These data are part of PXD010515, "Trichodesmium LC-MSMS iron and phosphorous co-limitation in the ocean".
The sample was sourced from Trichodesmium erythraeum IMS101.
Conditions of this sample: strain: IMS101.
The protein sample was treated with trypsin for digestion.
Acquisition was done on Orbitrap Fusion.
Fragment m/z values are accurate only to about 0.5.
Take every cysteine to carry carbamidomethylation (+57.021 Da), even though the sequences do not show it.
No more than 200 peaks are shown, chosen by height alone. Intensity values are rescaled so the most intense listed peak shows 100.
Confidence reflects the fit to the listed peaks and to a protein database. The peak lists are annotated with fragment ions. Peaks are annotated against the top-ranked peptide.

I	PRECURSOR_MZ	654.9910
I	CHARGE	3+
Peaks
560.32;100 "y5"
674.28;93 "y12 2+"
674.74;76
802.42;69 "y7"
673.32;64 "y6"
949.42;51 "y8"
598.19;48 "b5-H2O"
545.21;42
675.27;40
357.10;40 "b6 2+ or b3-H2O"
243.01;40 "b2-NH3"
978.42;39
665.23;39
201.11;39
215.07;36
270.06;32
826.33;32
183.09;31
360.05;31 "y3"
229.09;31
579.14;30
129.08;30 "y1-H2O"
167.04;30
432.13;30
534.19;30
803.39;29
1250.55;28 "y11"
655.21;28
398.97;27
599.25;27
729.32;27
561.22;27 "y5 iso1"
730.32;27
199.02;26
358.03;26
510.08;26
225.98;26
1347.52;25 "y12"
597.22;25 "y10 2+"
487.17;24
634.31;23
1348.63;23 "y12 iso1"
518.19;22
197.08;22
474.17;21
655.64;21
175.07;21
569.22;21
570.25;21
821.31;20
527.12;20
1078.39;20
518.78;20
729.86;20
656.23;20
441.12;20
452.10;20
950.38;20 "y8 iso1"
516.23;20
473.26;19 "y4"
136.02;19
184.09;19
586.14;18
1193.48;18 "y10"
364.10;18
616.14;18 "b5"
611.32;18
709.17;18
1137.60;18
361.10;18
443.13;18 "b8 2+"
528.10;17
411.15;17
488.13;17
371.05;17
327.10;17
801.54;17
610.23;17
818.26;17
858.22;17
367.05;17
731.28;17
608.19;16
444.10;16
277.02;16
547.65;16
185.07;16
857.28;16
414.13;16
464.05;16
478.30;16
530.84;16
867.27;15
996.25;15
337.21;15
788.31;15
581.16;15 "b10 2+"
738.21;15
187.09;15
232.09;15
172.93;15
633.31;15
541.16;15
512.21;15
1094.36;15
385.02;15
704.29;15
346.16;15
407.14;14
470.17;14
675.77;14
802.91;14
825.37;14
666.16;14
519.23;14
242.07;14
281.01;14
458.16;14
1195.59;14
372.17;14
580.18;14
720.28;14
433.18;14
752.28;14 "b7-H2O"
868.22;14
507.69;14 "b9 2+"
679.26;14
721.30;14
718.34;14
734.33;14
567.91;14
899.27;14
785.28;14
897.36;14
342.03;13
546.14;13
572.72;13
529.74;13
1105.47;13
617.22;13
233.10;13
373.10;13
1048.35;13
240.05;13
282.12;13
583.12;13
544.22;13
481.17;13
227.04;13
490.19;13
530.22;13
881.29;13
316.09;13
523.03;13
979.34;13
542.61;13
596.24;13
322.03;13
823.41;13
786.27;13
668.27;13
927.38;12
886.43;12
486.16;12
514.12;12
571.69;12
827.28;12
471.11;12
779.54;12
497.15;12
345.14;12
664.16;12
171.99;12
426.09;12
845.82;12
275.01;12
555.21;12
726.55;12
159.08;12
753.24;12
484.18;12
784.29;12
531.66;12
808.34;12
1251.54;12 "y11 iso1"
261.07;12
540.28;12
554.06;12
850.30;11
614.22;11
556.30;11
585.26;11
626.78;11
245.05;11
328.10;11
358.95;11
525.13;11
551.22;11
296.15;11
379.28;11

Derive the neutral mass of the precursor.
The value is 1961.951 Da, the product of (m/z − 1.00728) and 3.

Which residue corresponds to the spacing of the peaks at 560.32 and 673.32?
The separation is 113.00, consistent with leucine or isoleucine (L/I) at residue mass 113.08.

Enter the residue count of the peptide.
Residues: 17.

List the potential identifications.
QMDLQPGDEFEISLGRK (very high, 99%)

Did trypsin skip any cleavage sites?
Yes; the enzyme missed 1, after R16.

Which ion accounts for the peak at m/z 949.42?
mz=949.42; ion=y8; description=the last 8 residues (FEISLGRK), charge 1+

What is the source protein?
Transcriptional regulator AbrB (Tery_1859, Q114F9), residues 99 to 115.

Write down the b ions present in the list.
b5, b8, b9 and b10.